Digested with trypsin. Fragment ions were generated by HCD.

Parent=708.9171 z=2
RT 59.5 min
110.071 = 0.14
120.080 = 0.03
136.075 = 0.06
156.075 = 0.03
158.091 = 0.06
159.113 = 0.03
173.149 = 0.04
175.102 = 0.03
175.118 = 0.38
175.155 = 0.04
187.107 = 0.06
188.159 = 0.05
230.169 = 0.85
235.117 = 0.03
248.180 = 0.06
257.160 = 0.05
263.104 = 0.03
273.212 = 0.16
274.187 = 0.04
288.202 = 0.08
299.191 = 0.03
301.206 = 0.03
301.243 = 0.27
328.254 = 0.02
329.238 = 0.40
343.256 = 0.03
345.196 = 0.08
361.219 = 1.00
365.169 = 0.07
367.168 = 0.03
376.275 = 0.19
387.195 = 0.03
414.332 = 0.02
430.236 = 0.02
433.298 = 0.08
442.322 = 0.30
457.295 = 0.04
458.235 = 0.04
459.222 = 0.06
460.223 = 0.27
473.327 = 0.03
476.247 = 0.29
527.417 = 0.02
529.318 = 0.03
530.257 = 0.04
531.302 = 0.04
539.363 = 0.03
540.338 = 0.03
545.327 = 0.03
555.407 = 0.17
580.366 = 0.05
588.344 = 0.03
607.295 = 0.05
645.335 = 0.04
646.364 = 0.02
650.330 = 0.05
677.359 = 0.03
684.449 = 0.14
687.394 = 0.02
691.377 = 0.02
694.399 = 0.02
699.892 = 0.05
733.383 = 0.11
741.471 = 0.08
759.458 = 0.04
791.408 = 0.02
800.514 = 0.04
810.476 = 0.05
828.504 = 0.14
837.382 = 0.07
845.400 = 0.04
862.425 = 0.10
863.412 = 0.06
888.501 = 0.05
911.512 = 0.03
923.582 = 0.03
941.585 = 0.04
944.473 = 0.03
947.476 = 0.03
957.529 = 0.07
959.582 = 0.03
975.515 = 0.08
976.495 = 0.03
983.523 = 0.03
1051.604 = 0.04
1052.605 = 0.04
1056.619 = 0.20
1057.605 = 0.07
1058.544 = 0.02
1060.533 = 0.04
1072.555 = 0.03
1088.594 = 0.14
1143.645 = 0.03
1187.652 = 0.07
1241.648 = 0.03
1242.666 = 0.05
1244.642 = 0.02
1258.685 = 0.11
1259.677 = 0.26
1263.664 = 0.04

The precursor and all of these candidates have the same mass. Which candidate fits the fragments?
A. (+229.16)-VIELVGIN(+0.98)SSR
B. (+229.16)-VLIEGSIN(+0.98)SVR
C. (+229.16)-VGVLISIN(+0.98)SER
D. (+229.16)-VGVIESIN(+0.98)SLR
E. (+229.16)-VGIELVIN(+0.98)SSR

B
Ion matches (b and y): 7 for A, 17 for B, 3 for C, 4 for D and 4 for E.

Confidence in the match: 99%
Identified fragments: y1-17 at 158.091, int SV-28 at 159.113, y1 at 175.118, int SV at 187.107, cleaved tag at 230.169, y2-17 at 257.160, y2 at 274.187, a1 at 301.243, b1 at 329.238, y3 at 361.219, b2 at 442.322, y4-18 at 458.235, y4-17 at 459.222, y4 at 476.247, a3 at 527.417, b3 at 555.407, b4 at 684.449, y7 at 733.383, b5 at 741.471, b6 at 828.504, y8-17 at 845.400, y8 at 862.425, b7-18 at 923.582, b7 at 941.585, y9 at 975.515, b8 at 1056.619, y10 at 1088.594, b9 at 1143.645